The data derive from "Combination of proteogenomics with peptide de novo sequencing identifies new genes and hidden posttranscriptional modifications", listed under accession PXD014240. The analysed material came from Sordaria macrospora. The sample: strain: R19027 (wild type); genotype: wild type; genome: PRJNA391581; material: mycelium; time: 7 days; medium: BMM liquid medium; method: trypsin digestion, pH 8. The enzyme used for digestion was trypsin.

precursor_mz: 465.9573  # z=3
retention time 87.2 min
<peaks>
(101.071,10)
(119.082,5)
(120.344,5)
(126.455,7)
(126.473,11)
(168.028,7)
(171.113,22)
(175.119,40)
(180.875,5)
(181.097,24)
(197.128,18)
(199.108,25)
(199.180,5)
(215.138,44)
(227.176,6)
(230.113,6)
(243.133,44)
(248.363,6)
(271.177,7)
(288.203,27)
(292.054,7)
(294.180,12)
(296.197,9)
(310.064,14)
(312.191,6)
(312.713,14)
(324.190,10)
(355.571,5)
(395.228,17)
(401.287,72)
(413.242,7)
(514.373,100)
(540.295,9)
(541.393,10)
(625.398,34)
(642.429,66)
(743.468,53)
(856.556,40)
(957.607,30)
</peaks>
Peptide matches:
  ELVPTLTQLIIR | 0.99
Mass error: +0.3 ppm; Explained intensity: 85%; Cleavages seen: 9 of 11; Species: Sordaria macrospora; Order taken from the database: E1-L2, V3-P4
Ion assignments:
<peaks>
(101.071,10) "imm. Q"
(119.082,5) "?"
(120.344,5) "?"
(126.455,7) "?"
(126.473,11) "?"
(168.028,7) "?"
(171.113,22) "internal-PT-CO"
(175.119,40) "y1"
(180.875,5) "?"
(181.097,24) "internal-PT-H2O"
(197.128,18) "internal-VP"
(199.108,25) "internal-PT"
(199.180,5) "internal-LI-CO"
(215.138,44) "a2"
(227.176,6) "internal-LI"
(230.113,6) "internal-TQ"
(243.133,44) "b2"
(248.363,6) "?"
(271.177,7) "y2-NH3"
(288.203,27) "y2"
(292.054,7) "?"
(294.180,12) "internal-PTL-H2O"
(296.197,9) "?"
(310.064,14) "?"
(312.191,6) "internal-PTL"
(312.713,14) "?"
(324.190,10) "b3-H2O"
(355.571,5) "?"
(395.228,17) "?"
(401.287,72) "y3"
(413.242,7) "?"
(514.373,100) "y4"
(540.295,9) "b5"
(541.393,10) "?"
(625.398,34) "y5-NH3"
(642.429,66) "y5"
(743.468,53) "y6"
(856.556,40) "y7"
(957.607,30) "y8"
</peaks>